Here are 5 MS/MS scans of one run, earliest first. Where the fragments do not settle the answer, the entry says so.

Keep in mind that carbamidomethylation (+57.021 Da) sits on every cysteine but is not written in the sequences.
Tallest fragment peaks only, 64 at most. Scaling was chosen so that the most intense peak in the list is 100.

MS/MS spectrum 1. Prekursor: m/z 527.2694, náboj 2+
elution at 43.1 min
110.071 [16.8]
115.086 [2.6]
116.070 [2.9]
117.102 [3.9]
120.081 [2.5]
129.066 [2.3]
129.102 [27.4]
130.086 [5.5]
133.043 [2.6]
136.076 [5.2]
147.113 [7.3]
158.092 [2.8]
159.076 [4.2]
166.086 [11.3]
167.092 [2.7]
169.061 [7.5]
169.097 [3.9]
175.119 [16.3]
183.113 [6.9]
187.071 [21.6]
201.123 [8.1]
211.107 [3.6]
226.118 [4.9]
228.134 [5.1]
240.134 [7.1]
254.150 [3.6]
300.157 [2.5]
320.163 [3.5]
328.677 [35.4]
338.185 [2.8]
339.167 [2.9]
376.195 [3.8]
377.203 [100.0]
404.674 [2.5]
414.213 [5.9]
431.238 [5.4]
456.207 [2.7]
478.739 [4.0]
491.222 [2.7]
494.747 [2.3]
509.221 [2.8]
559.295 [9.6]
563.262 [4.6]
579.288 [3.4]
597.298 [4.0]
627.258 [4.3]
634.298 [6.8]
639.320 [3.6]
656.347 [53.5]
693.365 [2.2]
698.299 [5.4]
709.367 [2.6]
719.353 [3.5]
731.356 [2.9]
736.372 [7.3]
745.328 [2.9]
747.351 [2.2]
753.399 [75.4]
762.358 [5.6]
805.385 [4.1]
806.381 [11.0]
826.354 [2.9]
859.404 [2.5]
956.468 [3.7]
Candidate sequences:
1. PPQQQHYR (0.75)
Neutral mass: 1052.524 Da
Peak annotations:
110.071 [16.8] [H immonium]
115.086 [2.6] [?]
116.070 [2.9] [?]
117.102 [3.9] [?]
120.081 [2.5] [?]
129.066 [2.3] [?]
129.102 [27.4] [?]
130.086 [5.5] [?]
133.043 [2.6] [?]
136.076 [5.2] [Y immonium]
147.113 [7.3] [?]
158.092 [2.8] [y1-NH3]
159.076 [4.2] [?]
166.086 [11.3] [?]
167.092 [2.7] [?]
169.061 [7.5] [?]
169.097 [3.9] [?]
175.119 [16.3] [y1]
183.113 [6.9] [?]
187.071 [21.6] [?]
201.123 [8.1] [?]
211.107 [3.6] [?]
226.118 [4.9] [?]
228.134 [5.1] [?]
240.134 [7.1] [?]
254.150 [3.6] [?]
300.157 [2.5] [?]
320.163 [3.5] [?]
328.677 [35.4] [?]
338.185 [2.8] [y2]
339.167 [2.9] [?]
376.195 [3.8] [?]
377.203 [100.0] [?]
404.674 [2.5] [?]
414.213 [5.9] [?]
431.238 [5.4] [?]
456.207 [2.7] [?]
478.739 [4.0] [y7++]
491.222 [2.7] [?]
494.747 [2.3] [?]
509.221 [2.8] [?]
559.295 [9.6] [?]
563.262 [4.6] [?]
579.288 [3.4] [b5]
597.298 [4.0] [?]
627.258 [4.3] [?]
634.298 [6.8] [?]
639.320 [3.6] [?]
656.347 [53.5] [?]
693.365 [2.2] [?]
698.299 [5.4] [?]
709.367 [2.6] [?]
719.353 [3.5] [?]
731.356 [2.9] [y5]
736.372 [7.3] [?]
745.328 [2.9] [?]
747.351 [2.2] [?]
753.399 [75.4] [?]
762.358 [5.6] [?]
805.385 [4.1] [?]
806.381 [11.0] [?]
826.354 [2.9] [?]
859.404 [2.5] [y6]
956.468 [3.7] [y7]

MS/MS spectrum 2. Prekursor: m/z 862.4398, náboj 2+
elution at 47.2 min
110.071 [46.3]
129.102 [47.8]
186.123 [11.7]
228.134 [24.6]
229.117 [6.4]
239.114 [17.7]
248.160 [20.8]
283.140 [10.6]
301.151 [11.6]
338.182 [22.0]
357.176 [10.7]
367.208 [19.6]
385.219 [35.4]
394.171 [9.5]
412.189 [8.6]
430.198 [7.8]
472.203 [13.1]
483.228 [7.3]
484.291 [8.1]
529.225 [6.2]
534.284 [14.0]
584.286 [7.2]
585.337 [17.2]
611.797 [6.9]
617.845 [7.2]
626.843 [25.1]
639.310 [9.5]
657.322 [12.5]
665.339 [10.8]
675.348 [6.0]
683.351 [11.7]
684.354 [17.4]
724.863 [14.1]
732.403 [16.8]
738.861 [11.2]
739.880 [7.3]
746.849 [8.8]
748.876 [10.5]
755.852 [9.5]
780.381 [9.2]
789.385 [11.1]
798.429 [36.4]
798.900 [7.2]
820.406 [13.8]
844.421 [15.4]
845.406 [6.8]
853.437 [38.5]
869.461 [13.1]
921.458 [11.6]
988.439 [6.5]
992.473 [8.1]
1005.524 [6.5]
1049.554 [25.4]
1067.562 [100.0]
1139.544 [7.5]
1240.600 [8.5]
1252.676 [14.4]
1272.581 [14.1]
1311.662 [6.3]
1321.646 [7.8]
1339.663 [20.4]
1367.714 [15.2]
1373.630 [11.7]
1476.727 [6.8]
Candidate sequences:
1. AGVEN(+0.98)GKPTHFTVHTK (0.99)
Elemental formula: C76H118N22O24
Matched intensity: 77%
Neutral mass: 1722.865 Da
Peak annotations:
110.071 [46.3] [H immonium]
129.102 [47.8] [y1-H2O]
186.123 [11.7] [int. GK]
228.134 [24.6] [b3]
229.117 [6.4] [int. VE]
239.114 [17.7] [int. TH]
248.160 [20.8] [y2]
283.140 [10.6] [?]
301.151 [11.6] [int. N(+0.98)GK]
338.182 [22.0] [int. TVH]
357.176 [10.7] [b4]
367.208 [19.6] [y3-H2O]
385.219 [35.4] [y3]
394.171 [9.5] [?]
412.189 [8.6] [?]
430.198 [7.8] [?]
472.203 [13.1] [b5]
483.228 [7.3] [?]
484.291 [8.1] [y4]
529.225 [6.2] [b6]
534.284 [14.0] [y9++]
584.286 [7.2] [int. PTHFT]
585.337 [17.2] [y5]
611.797 [6.9] [b12-H2O++]
617.845 [7.2] [?]
626.843 [25.1] [y11++]
639.310 [9.5] [b7-H2O]
657.322 [12.5] [b7]
665.339 [10.8] [?]
675.348 [6.0] [y12-H2O++]
683.351 [11.7] [int. PTHFTV]
684.354 [17.4] [y12++]
724.863 [14.1] [?]
732.403 [16.8] [y6]
738.861 [11.2] [b14++]
739.880 [7.3] [?]
746.849 [8.8] [?]
748.876 [10.5] [y13++]
755.852 [9.5] [?]
780.381 [9.2] [b15-H2O++]
789.385 [11.1] [b15++]
798.429 [36.4] [?]
798.900 [7.2] [?]
820.406 [13.8] [?]
844.421 [15.4] [?]
845.406 [6.8] [?]
853.437 [38.5] [precursor-H2O++]
869.461 [13.1] [y7]
921.458 [11.6] [?]
988.439 [6.5] [?]
992.473 [8.1] [b10]
1005.524 [6.5] [?]
1049.554 [25.4] [y9-H2O]
1067.562 [100.0] [y9]
1139.544 [7.5] [b11]
1240.600 [8.5] [b12]
1252.676 [14.4] [y11]
1272.581 [14.1] [?]
1311.662 [6.3] [a13]
1321.646 [7.8] [b13-H2O]
1339.663 [20.4] [b13]
1367.714 [15.2] [y12]
1373.630 [11.7] [?]
1476.727 [6.8] [b14]

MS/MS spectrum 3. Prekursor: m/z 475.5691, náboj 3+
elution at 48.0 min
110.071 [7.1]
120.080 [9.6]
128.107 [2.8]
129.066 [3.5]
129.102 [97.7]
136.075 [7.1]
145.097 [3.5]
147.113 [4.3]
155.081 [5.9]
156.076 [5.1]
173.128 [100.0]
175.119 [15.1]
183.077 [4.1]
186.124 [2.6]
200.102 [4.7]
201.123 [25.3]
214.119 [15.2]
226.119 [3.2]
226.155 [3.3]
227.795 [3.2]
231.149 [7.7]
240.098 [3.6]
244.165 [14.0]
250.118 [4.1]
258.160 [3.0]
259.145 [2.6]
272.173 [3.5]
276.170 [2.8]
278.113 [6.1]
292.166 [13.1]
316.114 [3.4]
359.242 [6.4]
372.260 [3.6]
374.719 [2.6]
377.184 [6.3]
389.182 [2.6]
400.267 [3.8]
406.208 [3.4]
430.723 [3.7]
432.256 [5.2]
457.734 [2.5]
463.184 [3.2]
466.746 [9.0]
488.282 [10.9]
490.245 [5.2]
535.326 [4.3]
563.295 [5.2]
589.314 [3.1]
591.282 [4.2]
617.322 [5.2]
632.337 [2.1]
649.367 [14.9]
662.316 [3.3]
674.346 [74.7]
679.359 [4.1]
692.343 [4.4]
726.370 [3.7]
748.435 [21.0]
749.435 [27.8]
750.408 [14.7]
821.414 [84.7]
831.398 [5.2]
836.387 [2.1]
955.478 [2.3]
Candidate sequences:
1. ATAPQ(+0.98)TQHVSPMR (0.70)
2. ATAPQTQ(+0.98)HVSPMR (0.05)
Positional isomers that this scan does not fully resolve.
Neutral mass: 1423.685 Da
Peak annotations (top candidate):
110.071 [7.1] [H immonium]
120.080 [9.6] [?]
128.107 [2.8] [?]
129.066 [3.5] [?]
129.102 [97.7] [?]
136.075 [7.1] [?]
145.097 [3.5] [a2]
147.113 [4.3] [?]
155.081 [5.9] [b2-H2O]
156.076 [5.1] [?]
173.128 [100.0] [?]
175.119 [15.1] [y1]
183.077 [4.1] [?]
186.124 [2.6] [?]
200.102 [4.7] [?]
201.123 [25.3] [?]
214.119 [15.2] [?]
226.119 [3.2] [b3-H2O]
226.155 [3.3] [?]
227.795 [3.2] [?]
231.149 [7.7] [?]
240.098 [3.6] [?]
244.165 [14.0] [?]
250.118 [4.1] [?]
258.160 [3.0] [?]
259.145 [2.6] [?]
272.173 [3.5] [?]
276.170 [2.8] [?]
278.113 [6.1] [?]
292.166 [13.1] [?]
316.114 [3.4] [?]
359.242 [6.4] [?]
372.260 [3.6] [?]
374.719 [2.6] [?]
377.184 [6.3] [?]
389.182 [2.6] [?]
400.267 [3.8] [?]
406.208 [3.4] [?]
430.723 [3.7] [?]
432.256 [5.2] [?]
457.734 [2.5] [?]
463.184 [3.2] [?]
466.746 [9.0] [?]
488.282 [10.9] [?]
490.245 [5.2] [y4]
535.326 [4.3] [?]
563.295 [5.2] [?]
589.314 [3.1] [y5]
591.282 [4.2] [y10++]
617.322 [5.2] [?]
632.337 [2.1] [?]
649.367 [14.9] [?]
662.316 [3.3] [?]
674.346 [74.7] [?]
679.359 [4.1] [?]
692.343 [4.4] [?]
726.370 [3.7] [y6]
748.435 [21.0] [?]
749.435 [27.8] [?]
750.408 [14.7] [?]
821.414 [84.7] [?]
831.398 [5.2] [?]
836.387 [2.1] [b8]
955.478 [2.3] [y8]

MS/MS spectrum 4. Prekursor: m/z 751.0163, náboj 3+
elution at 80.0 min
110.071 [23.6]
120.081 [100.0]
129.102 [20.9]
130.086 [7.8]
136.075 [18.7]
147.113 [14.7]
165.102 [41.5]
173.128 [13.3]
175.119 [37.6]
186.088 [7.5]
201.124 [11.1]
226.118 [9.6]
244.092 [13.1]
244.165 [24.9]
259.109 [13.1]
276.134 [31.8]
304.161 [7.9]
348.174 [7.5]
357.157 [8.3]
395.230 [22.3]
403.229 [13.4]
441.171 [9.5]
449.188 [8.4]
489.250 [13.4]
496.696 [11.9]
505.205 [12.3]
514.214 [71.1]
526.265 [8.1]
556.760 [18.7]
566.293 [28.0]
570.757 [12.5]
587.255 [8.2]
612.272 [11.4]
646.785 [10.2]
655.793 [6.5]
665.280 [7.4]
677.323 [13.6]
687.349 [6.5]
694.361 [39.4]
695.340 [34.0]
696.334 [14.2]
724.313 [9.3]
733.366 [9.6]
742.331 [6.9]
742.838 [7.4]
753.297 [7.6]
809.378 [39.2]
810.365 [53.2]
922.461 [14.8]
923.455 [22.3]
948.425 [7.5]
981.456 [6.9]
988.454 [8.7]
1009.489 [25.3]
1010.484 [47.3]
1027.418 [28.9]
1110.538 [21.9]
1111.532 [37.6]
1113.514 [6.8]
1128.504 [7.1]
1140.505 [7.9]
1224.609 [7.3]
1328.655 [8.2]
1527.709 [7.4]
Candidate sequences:
1. FQSSHHSTDITSLDQ(+0.98)YVER (0.60)
2. FQSSHHSTDITSLDQYVER isolated at M+1 (0.10)
The 1 Da shift has two readings: isotope or deamidation.
Neutral mass: 2250.027 Da
Peak annotations (top candidate):
110.071 [23.6] [H immonium]
120.081 [100.0] [F immonium]
129.102 [20.9] [?]
130.086 [7.8] [?]
136.075 [18.7] [Y immonium]
147.113 [14.7] [?]
165.102 [41.5] [?]
173.128 [13.3] [int. SL-CO]
175.119 [37.6] [y1]
186.088 [7.5] [?]
201.124 [11.1] [int. SL]
226.118 [9.6] [?]
244.092 [13.1] [?]
244.165 [24.9] [?]
259.109 [13.1] [b2-NH3]
276.134 [31.8] [b2]
304.161 [7.9] [y2]
348.174 [7.5] [y5++]
357.157 [8.3] [?]
395.230 [22.3] [?]
403.229 [13.4] [y3]
441.171 [9.5] [int. HSTD]
449.188 [8.4] [int. SSHH]
489.250 [13.4] [?]
496.696 [11.9] [?]
505.205 [12.3] [b9-H2O++]
514.214 [71.1] [b9++]
526.265 [8.1] [?]
556.760 [18.7] [?]
566.293 [28.0] [y4]
570.757 [12.5] [b10++]
587.255 [8.2] [b5]
612.272 [11.4] [b11-H2O++]
646.785 [10.2] [?]
655.793 [6.5] [b12-H2O++]
665.280 [7.4] [?]
677.323 [13.6] [y5-H2O]
687.349 [6.5] [?]
694.361 [39.4] [?]
695.340 [34.0] [y5]
696.334 [14.2] [?]
724.313 [9.3] [b6]
733.366 [9.6] [?]
742.331 [6.9] [?]
742.838 [7.4] [?]
753.297 [7.6] [?]
809.378 [39.2] [?]
810.365 [53.2] [y6]
922.461 [14.8] [?]
923.455 [22.3] [y7]
948.425 [7.5] [?]
981.456 [6.9] [?]
988.454 [8.7] [y17++]
1009.489 [25.3] [?]
1010.484 [47.3] [y8]
1027.418 [28.9] [b9]
1110.538 [21.9] [?]
1111.532 [37.6] [y9]
1113.514 [6.8] [?]
1128.504 [7.1] [?]
1140.505 [7.9] [b10]
1224.609 [7.3] [y10]
1328.655 [8.2] [?]
1527.709 [7.4] [y13]

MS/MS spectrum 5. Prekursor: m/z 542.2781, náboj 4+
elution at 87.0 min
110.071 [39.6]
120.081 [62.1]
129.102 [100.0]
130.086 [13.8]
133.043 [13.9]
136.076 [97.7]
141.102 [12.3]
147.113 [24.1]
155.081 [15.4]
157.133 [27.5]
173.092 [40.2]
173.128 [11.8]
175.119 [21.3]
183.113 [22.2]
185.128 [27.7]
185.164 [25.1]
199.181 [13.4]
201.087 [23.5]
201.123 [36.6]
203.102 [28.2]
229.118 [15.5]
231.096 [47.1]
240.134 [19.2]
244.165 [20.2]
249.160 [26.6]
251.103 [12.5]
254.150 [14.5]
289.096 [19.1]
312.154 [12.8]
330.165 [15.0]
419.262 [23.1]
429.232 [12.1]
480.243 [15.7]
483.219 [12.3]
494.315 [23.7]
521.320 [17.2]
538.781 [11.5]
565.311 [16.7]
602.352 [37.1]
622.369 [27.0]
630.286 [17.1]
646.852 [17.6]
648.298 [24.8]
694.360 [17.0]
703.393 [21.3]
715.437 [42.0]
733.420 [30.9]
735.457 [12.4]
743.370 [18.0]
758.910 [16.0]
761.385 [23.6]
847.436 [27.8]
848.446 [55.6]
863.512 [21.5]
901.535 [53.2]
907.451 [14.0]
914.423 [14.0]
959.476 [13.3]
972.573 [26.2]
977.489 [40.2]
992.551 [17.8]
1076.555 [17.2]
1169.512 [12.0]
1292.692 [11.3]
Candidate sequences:
1. EKGADFLVTEVEN(+0.98)GGSLGSKK (0.90)
Elemental formula: C93H152N24O35
Matched intensity: 38%
Neutral mass: 2165.083 Da
Peak annotations:
110.071 [39.6] [?]
120.081 [62.1] [F immonium]
129.102 [100.0] [y1-H2O]
130.086 [13.8] [y1-NH3]
133.043 [13.9] [?]
136.076 [97.7] [?]
141.102 [12.3] [?]
147.113 [24.1] [y1]
155.081 [15.4] [?]
157.133 [27.5] [?]
173.092 [40.2] [?]
173.128 [11.8] [?]
175.119 [21.3] [?]
183.113 [22.2] [?]
185.128 [27.7] [?]
185.164 [25.1] [?]
199.181 [13.4] [?]
201.087 [23.5] [?]
201.123 [36.6] [?]
203.102 [28.2] [?]
229.118 [15.5] [?]
231.096 [47.1] [?]
240.134 [19.2] [b2-H2O]
244.165 [20.2] [?]
249.160 [26.6] [?]
251.103 [12.5] [?]
254.150 [14.5] [?]
289.096 [19.1] [?]
312.154 [12.8] [int. VTE-H2O]
330.165 [15.0] [int. VTE]
419.262 [23.1] [y4]
429.232 [12.1] [int. VTEV]
480.243 [15.7] [y10-H2O++]
483.219 [12.3] [b5-H2O]
494.315 [23.7] [?]
521.320 [17.2] [?]
538.781 [11.5] [y11++]
565.311 [16.7] [?]
602.352 [37.1] [y6-NH3]
622.369 [27.0] [?]
630.286 [17.1] [b6-H2O]
646.852 [17.6] [?]
648.298 [24.8] [b6]
694.360 [17.0] [y14-H2O++]
703.393 [21.3] [?]
715.437 [42.0] [?]
733.420 [30.9] [y8]
735.457 [12.4] [?]
743.370 [18.0] [b7-H2O]
758.910 [16.0] [?]
761.385 [23.6] [b7]
847.436 [27.8] [?]
848.446 [55.6] [y9]
863.512 [21.5] [?]
901.535 [53.2] [?]
907.451 [14.0] [?]
914.423 [14.0] [?]
959.476 [13.3] [y10-H2O]
972.573 [26.2] [?]
977.489 [40.2] [y10]
992.551 [17.8] [?]
1076.555 [17.2] [y11]
1169.512 [12.0] [?]
1292.692 [11.3] [?]

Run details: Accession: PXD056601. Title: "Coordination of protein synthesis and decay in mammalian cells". Sample species: Mus musculus. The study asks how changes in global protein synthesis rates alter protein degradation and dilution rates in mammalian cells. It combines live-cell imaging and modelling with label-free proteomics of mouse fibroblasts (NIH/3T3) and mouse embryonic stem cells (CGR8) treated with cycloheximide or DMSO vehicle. Digestion enzyme: trypsin. The instrument in this experiment was Orbitrap Exploris 480; ions were fragmented by HCD.